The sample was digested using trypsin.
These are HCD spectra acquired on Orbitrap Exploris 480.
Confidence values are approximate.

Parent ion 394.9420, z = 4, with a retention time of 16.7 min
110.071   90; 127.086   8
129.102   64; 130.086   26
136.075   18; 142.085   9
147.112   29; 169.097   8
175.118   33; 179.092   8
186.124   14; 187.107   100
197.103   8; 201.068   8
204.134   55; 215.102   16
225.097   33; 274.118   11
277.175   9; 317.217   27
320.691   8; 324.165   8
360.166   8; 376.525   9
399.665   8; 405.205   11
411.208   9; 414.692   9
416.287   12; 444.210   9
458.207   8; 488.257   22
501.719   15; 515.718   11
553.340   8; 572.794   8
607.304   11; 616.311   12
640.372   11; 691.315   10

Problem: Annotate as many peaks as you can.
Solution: imm(H) at 110.07; y1-H2O at 129.10; y1-NH3 at 130.09; y1 at 147.11; y2-H2O at 186.12; y2-NH3 at 187.11; internal-SH-CO at 197.10; y2 at 204.13; internal-DV at 215.10; internal-SH at 225.10; y5²⁺ at 277.18; y3 at 317.22; y6²⁺ at 320.69; internal-VSH at 324.17; y11³⁺ at 411.21; y4 at 416.29; y5 at 553.34; y10²⁺ at 572.79; y11-H2O²⁺ at 607.30; y11²⁺ at 616.31; y6 at 640.37

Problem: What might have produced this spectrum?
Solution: MDVSHTEHSHVIGK, 0.99

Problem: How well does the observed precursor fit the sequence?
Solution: Theoretical m/z = 394.9439, thus error = -4.7 ppm.

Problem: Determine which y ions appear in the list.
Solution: y1, y2, y3, y4, y5, y6, y10 and y11.

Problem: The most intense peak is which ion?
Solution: m/z 187.107, ion y2-NH3, the last 2 residues (GK), charge 1+ after loss of ammonia.

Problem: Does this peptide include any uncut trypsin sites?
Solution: The peptide contains none.